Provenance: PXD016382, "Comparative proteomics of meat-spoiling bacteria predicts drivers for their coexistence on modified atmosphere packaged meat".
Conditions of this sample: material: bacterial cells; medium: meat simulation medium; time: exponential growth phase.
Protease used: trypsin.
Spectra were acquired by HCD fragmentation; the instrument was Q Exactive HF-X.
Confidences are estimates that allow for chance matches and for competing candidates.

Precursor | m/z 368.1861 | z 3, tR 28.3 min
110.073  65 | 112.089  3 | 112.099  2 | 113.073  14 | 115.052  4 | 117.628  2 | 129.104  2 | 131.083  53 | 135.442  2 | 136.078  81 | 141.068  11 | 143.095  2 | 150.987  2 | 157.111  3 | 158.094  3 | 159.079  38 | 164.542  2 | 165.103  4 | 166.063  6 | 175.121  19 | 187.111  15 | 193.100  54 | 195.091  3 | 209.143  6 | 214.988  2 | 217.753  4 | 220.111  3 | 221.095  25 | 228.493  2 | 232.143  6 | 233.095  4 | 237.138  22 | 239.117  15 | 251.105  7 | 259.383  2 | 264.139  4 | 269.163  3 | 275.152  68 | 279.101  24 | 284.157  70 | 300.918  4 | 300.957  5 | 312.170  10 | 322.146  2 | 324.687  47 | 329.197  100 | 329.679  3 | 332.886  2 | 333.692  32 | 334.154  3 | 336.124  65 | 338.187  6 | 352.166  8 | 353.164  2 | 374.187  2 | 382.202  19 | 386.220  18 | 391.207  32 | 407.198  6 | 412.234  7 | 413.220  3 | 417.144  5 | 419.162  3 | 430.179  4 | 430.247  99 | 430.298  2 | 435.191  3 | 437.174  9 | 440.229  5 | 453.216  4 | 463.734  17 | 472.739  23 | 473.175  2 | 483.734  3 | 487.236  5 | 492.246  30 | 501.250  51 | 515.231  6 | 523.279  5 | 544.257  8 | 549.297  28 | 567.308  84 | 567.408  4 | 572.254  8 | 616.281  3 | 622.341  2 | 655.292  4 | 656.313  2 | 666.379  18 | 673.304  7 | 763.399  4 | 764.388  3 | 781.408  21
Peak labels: 175.121 [y1 +R] | 232.143 [y2 +G] | 329.197 [y3 +P] | 165.103 [y3++] | 430.247 [y4 +T] | 567.308 [y5 +H] | 284.157 [y5++] | 666.379 [y6 +V] | 333.692 [y6++] | 781.408 [y7 +D] | 391.207 [y7++] | 472.739 [y8++ +Y] | 501.250 [y9++ +G] | 159.079 [b2 +TG] | 322.146 [b3 +Y] | 437.174 [b4 +D] | 673.304 [b6 +VH] | 157.111 [y1-H2O] | 158.094 [y1-NH3] | 312.170 [y3-NH3] | 412.234 [y4-H2O] | 413.220 [y4-NH3] | 549.297 [y5-H2O] | 275.152 [y5-H2O++] | 324.687 [y6-H2O++] | 763.399 [y7-H2O] | 382.202 [y7-H2O++] | 463.734 [y8-H2O++] | 492.246 [y9-H2O++] | 141.068 [b2-H2O] | 419.162 [b4-H2O] | 655.292 [b6-H2O] | 131.083 [a2] | 193.100 [int(GY-CO)] | 209.143 [int(VH-CO)] | 221.095 [int(GY)] | 237.138 [int(VH)] | 239.117 [int(HT)] | 251.105 [int(YD-CO)] | 279.101 [int(YD)] | 336.124 [int(GYD)] | 338.187 [int(VHT)] | 352.166 [int(DVH)] | 435.191 [int(GYDV)] | 453.216 [int(DVHT)] | 515.231 [int(YDVH)] | 110.073 [immonium H] | 112.089 [immonium R-NH3] | 136.078 [immonium Y]
Hits: {"TGYDVHTPGR": "99%"}
Error: +14.6 ppm
Share of listed intensity explained: 88%
Bond coverage: 9 of 9
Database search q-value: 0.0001
Species: Carnobacterium maltaromaticum
Precursor neutral mass: 1101.536 Da